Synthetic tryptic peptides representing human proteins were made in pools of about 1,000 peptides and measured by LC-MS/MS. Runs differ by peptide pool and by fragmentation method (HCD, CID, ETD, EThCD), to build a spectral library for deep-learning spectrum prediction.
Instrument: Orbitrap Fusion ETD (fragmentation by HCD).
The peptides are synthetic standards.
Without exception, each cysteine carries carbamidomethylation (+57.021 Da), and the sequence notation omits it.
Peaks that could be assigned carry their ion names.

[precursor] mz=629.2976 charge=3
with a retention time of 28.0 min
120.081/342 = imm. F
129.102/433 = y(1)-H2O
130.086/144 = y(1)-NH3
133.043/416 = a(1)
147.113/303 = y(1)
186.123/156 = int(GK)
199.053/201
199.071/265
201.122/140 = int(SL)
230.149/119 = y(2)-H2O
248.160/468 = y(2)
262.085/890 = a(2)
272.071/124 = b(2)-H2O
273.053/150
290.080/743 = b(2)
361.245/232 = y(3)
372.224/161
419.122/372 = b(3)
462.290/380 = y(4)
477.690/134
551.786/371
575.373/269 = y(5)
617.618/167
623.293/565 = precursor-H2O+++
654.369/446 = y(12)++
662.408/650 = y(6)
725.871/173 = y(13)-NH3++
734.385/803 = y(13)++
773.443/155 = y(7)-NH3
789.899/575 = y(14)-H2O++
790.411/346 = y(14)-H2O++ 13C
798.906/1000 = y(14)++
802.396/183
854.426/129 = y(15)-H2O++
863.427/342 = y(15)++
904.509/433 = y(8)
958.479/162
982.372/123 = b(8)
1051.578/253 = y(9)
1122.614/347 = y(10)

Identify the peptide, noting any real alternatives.
CEECGKAFNQSLTLTK
Confidence: very high, 99%